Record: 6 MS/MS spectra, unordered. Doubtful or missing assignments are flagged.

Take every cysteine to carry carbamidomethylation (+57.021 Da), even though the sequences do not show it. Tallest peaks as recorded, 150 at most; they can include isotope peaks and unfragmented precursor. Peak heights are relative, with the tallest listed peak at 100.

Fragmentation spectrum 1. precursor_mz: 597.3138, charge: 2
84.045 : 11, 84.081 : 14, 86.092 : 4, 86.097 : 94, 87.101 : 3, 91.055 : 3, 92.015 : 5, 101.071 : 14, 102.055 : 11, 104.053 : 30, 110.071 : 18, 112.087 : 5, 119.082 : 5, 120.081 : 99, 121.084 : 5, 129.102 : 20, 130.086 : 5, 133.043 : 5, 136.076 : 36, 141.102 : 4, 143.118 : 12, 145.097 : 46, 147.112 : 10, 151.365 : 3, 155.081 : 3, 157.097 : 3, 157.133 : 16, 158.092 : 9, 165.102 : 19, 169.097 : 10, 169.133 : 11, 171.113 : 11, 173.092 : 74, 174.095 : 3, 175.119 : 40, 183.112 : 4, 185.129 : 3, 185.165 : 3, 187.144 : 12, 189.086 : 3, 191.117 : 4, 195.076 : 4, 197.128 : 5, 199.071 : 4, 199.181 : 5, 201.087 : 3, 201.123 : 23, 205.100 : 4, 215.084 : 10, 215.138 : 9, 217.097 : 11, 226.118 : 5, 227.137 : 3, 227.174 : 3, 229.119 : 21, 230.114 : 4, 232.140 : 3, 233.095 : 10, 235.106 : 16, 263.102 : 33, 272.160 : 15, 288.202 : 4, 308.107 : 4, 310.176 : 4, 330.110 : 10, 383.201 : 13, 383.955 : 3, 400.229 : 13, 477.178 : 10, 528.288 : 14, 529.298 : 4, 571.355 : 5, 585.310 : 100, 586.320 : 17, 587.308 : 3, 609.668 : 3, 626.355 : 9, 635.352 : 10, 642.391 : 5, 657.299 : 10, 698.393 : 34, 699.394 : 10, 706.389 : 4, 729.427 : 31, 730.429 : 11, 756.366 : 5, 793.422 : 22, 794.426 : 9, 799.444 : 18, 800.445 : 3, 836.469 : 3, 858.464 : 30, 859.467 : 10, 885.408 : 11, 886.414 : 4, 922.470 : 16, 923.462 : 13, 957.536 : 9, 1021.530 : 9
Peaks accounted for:
immonium E-18	84.045
immonium L/I	86.097
immonium L/I isotope	87.101
immonium E	102.055
immonium R-17	112.087
immonium Y	136.076
a2	145.097
b2-18	155.081
y1-17	158.092
b2	173.092
b2 isotope	174.095
y1	175.119
y2	232.140
y7	729.427
y7 isotope	730.429
y8	858.464
y8 isotope	859.467
y9	1021.530
Best hit: TAYEAILEAGR (confidence 50%); else other (confidence 50%)

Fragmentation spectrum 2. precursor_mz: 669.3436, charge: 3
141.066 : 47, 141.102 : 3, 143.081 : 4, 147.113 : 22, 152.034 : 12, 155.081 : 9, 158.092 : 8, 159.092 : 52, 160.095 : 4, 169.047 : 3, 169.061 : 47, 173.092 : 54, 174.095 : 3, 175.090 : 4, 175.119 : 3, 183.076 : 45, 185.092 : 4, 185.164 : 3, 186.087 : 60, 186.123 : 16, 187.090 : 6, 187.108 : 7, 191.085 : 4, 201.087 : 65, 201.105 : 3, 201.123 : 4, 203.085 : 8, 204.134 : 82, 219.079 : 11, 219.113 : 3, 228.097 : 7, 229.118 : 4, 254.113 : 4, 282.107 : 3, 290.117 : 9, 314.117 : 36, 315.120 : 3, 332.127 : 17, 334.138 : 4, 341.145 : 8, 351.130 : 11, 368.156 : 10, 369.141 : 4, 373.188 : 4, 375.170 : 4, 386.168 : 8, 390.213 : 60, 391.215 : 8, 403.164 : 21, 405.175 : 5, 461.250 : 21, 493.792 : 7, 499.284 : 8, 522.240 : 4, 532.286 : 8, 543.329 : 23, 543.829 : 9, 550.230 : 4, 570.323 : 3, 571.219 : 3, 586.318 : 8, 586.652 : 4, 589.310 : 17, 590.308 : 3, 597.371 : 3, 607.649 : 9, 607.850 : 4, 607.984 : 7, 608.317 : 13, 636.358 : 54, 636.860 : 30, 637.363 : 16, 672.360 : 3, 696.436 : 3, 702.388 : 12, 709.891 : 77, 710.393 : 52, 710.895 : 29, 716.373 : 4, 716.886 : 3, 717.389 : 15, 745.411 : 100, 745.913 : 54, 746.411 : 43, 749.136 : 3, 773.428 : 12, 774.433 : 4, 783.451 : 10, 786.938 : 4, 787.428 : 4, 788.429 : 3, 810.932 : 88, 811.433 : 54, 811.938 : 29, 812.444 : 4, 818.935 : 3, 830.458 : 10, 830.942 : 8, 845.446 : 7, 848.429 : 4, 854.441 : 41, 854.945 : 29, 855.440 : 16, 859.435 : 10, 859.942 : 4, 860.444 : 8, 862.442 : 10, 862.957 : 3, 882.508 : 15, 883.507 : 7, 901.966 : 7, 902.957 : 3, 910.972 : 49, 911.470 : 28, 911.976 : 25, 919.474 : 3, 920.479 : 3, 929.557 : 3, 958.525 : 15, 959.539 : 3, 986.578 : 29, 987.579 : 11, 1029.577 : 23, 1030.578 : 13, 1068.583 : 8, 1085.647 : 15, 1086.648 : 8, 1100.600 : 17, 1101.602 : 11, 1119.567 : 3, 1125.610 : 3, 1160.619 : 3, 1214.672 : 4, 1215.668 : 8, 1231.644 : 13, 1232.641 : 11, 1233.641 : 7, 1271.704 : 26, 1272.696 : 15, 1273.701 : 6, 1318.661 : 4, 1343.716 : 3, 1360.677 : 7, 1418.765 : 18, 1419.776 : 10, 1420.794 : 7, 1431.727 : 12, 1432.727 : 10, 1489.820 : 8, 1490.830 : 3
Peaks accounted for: -
Best hit: no reliable match

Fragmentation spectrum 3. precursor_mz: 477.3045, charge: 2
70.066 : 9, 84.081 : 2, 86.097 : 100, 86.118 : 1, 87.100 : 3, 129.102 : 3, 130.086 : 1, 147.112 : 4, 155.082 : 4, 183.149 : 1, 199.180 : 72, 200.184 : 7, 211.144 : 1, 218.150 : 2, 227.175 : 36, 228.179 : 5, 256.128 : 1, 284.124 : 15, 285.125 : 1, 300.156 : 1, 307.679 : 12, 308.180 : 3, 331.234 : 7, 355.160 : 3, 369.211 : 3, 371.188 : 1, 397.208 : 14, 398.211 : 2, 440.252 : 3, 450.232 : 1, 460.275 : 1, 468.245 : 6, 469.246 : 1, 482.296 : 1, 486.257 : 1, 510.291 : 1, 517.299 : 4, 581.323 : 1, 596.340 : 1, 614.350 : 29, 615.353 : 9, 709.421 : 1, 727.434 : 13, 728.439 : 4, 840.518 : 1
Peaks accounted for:
immonium P	70.066
immonium K-17	84.081
immonium L/I	86.097
immonium L/I isotope	87.100
y1-18	129.102
y1-17	130.086
y1	147.112
int. PI-28	183.149
a2	199.180
a2 isotope	200.184
int. PI	211.144
b2	227.175
b2 isotope	228.179
b5-18	482.296
y7-18	709.421
y7	727.434
y7 isotope	728.439
y8	840.518
Best hit: LLSSVPPIK (confidence 45%); else other (confidence 55%)

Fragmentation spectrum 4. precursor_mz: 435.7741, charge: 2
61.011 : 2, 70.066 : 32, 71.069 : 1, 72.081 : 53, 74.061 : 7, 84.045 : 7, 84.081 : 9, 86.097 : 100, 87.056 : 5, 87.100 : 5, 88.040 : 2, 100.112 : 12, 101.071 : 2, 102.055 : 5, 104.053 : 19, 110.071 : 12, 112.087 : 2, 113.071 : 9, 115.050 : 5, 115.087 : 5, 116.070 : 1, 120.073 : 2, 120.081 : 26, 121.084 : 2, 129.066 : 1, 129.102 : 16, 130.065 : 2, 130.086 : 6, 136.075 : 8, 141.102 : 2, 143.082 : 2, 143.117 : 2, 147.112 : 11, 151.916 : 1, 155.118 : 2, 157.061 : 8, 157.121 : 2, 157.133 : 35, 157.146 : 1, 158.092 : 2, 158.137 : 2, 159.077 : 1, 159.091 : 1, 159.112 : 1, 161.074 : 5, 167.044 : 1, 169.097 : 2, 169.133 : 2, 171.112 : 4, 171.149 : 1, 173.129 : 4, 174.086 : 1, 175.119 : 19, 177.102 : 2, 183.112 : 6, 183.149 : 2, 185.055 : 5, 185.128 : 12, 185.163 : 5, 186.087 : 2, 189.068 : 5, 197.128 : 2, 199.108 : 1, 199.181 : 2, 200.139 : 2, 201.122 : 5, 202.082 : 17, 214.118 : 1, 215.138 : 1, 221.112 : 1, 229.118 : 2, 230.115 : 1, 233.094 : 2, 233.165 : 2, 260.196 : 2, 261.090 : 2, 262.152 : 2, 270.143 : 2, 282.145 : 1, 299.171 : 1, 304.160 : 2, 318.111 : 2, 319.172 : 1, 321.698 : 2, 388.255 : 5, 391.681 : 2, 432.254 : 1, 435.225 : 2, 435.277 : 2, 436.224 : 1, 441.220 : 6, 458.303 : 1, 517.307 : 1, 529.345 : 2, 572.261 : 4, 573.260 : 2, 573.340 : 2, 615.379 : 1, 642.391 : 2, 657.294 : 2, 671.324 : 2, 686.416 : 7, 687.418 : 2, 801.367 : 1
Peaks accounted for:
immonium K-17	84.081
immonium L/I	86.097
immonium N	87.056
immonium L/I isotope	87.100
y1-18	129.102
y1-17	130.086
y1	147.112
a2	157.133
a2 isotope	158.137
b2	185.128
y2	260.196
int. LAN	299.171
y4	388.255
y6	573.340
y7	686.416
y7 isotope	687.418
Best hit: IALANGALK (confidence 55%); else other (confidence 45%)

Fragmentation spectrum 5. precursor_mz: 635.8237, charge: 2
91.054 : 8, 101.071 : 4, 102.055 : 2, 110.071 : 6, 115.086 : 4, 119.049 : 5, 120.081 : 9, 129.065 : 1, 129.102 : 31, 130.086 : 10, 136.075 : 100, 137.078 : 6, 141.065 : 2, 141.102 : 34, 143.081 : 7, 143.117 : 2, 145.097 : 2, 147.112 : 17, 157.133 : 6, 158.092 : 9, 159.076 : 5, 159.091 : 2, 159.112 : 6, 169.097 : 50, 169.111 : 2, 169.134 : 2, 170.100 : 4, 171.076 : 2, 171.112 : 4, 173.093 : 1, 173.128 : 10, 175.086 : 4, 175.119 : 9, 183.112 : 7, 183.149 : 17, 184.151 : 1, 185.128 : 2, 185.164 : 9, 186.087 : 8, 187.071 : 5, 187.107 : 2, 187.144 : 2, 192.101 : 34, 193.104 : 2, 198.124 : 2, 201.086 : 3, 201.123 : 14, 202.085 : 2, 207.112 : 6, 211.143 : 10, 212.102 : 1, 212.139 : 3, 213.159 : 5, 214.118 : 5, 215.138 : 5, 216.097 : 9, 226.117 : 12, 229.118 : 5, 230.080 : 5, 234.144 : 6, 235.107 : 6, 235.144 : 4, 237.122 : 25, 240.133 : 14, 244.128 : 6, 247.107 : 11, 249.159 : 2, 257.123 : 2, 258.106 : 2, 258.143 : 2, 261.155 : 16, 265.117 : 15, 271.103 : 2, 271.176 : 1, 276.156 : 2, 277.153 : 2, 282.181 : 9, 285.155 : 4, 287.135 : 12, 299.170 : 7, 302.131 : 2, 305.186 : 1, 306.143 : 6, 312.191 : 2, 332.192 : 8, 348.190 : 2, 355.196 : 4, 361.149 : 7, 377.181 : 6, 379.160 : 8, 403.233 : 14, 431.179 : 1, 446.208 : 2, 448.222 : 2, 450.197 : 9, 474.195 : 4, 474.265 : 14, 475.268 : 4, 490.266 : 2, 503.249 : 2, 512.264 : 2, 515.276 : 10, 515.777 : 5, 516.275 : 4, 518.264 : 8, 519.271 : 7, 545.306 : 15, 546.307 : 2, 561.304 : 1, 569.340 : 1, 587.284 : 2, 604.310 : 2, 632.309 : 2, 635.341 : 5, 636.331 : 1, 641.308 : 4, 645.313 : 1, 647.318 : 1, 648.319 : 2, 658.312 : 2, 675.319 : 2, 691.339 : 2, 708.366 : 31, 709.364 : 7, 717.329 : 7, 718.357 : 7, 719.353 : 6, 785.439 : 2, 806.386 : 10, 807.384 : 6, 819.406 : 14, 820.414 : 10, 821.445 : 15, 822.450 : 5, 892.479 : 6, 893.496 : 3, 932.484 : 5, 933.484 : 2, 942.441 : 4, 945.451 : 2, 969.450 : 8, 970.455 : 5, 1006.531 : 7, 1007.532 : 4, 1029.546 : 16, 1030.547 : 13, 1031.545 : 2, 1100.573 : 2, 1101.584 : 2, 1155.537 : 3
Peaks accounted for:
immonium F	120.081
y1-17	158.092
y1	175.119
b3	348.190
y3	403.233
y4	474.265
y4 isotope	475.268
y5-17	604.310
y6-17	691.339
y6	708.366
y6 isotope	709.364
Best hit: IFSTNSFALDR (confidence 80%); else other (confidence 20%)
Probably co-isolated: APAPLTAEEIEK (2+), giving y1 147.112, b2 169.097, b3 240.133, y2 276.156, y5 647.318, y6 718.357, y7 819.406, y8 932.484, y9 1029.546, y10 1100.573

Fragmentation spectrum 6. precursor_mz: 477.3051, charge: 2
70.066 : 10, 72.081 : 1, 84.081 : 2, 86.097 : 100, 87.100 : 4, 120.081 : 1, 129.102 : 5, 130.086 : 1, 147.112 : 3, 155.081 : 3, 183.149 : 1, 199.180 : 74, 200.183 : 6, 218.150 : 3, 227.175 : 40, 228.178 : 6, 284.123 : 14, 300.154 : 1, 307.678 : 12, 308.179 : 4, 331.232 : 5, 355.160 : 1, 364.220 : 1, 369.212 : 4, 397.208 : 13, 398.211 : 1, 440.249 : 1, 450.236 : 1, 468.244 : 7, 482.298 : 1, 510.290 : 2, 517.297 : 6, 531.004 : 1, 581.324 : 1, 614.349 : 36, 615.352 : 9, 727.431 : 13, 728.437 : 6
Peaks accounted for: -
Best hit: no peptide assigned

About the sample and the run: Protease used: trypsin. Mass spectrometer used: Q Exactive.